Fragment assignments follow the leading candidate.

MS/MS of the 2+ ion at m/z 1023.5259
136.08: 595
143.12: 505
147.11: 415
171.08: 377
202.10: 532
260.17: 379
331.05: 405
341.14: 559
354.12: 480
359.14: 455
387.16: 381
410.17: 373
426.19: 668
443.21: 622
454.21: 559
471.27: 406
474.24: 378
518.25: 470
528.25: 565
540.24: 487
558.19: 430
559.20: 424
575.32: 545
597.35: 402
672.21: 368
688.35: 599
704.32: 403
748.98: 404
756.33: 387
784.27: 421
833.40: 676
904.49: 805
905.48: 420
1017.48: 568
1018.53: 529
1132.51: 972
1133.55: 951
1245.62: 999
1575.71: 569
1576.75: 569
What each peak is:
147.11  y1+
260.17  y2+
359.14  y3+
474.24  y4+
575.32  y5+
704.32  y6+
833.40  y7+
904.49  y8+
1017.48  y9+
1132.51  y10+
1245.62  y11+
1575.71  y14+
171.08  b2+
471.27  b5+
528.25  b6+
688.35  b7+
341.14  y3-H2O+
354.12  b4-H2O+
454.21  b5-NH3+
143.12  a2+
443.21  a5+
905.48  y8+ M+1
1576.75  y14+ M+1
Proposed peptides:
1) GISNVGC(+57.02)IIDLAEETDVIK (99%)
Modifications: carbamidomethylation on C7
Error: +1.1 ppm
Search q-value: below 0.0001
Protein match: Protein RecA (recA, Q111E0)
Location: 270-288
Precursor neutral mass: 2045.037 Da

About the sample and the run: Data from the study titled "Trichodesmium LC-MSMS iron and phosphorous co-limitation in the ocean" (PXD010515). Derived from Trichodesmium erythraeum IMS101. Experimental condition: strain: IMS101. Proteolysis was carried out with trypsin. Measurements were performed with Orbitrap Fusion as the instrument. Fragment masses are of low resolution, good to about 0.5 m/z.